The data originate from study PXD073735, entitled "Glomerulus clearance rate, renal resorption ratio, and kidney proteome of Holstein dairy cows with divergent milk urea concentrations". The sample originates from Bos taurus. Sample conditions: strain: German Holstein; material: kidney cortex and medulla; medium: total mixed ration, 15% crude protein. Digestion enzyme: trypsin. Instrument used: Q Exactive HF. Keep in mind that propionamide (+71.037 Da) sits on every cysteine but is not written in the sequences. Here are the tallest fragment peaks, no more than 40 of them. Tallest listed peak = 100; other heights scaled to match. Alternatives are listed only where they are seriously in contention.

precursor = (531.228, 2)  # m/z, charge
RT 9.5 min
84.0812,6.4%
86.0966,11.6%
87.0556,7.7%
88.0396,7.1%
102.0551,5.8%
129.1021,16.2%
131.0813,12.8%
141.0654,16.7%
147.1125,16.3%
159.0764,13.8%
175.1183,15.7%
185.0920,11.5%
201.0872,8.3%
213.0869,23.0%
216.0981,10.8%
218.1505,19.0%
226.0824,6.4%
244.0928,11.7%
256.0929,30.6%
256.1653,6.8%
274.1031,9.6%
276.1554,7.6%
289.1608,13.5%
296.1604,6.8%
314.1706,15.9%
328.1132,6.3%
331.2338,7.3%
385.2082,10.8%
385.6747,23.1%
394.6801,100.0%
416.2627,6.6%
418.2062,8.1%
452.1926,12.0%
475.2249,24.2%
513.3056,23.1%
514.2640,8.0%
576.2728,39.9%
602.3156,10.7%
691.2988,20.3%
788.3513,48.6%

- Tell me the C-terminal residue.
  That is arginine (R).

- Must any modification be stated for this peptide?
  No.

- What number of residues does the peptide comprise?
  Peptide length = 11 residues.

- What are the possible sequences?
  * ASDPDTGEGGR | high

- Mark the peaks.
  Imm-D (88.0396), Imm-E (102.0551), a2 (131.0813), b2-H2O (141.0654), b2 (159.0764), y1 (175.1183), internal-DP-CO (185.0920), internal-DP (213.0869), internal-GEG-H2O (226.0824), internal-GEG (244.0928), b3-H2O (256.0929), b3 (274.1031), y3 (289.1608), internal-DPD (328.1132), y8-H2O++ (385.6747), y8++ (394.6801), y4 (418.2062), y9++ (452.1926), y5 (475.2249), y6 (576.2728), y7 (691.2988), y8 (788.3513)